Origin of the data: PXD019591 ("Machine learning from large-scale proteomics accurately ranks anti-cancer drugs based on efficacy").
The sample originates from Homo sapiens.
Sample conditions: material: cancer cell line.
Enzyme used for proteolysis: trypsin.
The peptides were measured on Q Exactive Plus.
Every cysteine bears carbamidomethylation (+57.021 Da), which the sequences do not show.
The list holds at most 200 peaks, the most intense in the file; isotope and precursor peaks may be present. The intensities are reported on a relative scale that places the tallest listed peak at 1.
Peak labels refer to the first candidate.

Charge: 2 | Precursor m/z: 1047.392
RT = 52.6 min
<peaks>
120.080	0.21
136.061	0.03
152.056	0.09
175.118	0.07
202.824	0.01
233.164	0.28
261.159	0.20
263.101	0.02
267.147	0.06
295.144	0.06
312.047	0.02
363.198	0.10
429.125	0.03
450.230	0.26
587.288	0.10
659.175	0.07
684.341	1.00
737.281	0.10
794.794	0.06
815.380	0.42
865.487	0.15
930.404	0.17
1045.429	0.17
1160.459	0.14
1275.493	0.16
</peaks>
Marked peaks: y1+ at 175.118 | y3+ at 363.198 | y4+ at 450.230 | y5+ at 587.288 | y6+ at 684.341 | y7+ at 815.380 | y8+ at 930.404 | y9+ at 1045.429 | y10+ at 1160.459 | y11+ at 1275.493 | b2+ at 261.159 | y13-H3PO4++ at 737.281 | y14-H3PO4++ at 794.794 | a2+ at 233.164 | int(FD) at 263.101 | int(FF-CO) at 267.147 | int(FF) at 295.144 | imm. F at 120.080
Hits:
1. IFFDT[+79.9663]DDDDDMPHSTSR (0.99)
Chemical formula: C84H121N22O37PS; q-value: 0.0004; From protein: E3 ubiquitin-protein ligase Praja-1 (PJA1, Q8NG27); Position in protein: 273-289; Neutral mass: 2092.769 Da